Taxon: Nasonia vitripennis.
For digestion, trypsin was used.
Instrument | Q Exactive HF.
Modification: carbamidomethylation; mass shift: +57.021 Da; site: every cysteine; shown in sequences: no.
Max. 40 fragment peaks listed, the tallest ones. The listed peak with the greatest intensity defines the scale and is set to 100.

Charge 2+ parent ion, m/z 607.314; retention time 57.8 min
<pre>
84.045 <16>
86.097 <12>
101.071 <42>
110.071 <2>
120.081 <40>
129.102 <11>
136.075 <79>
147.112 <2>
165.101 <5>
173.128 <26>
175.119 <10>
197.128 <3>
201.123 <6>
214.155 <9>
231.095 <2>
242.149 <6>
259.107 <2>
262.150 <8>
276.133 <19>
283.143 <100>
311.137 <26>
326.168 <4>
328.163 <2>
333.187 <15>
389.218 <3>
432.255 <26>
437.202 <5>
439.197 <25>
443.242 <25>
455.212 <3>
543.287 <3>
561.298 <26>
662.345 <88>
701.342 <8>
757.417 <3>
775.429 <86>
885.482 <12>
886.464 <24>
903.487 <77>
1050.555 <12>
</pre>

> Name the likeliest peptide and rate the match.
YFQLTEVASR (0.99)

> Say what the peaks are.
| m/z | ion |
|---|---|
| 84.045 | Imm-E-H2O |
| 86.097 | Imm-L/I |
| 101.071 | Imm-Q |
| 120.081 | Imm-F |
| 136.075 | Imm-Y |
| 175.119 | y1 |
| 214.155 | int QL-CO |
| 231.095 | int TE |
| 242.149 | int QL |
| 262.150 | y2 |
| 276.133 | int FQ |
| 283.143 | a2 |
| 311.137 | b2 |
| 333.187 | y3 |
| 389.218 | int FQL |
| 432.255 | y4 |
| 439.197 | b3 |
| 443.242 | y8-H2O(2+) |
| 543.287 | y5-H2O |
| 561.298 | y5 |
| 662.345 | y6 |
| 757.417 | y7-H2O |
| 775.429 | y7 |
| 885.482 | y8-H2O |
| 886.464 | y8-NH3 |
| 903.487 | y8 |
| 1050.555 | y9 |

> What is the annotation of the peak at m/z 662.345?
m/z 662.345 is assigned as y6, that is, the last 6 residues (TEVASR), charge 1+.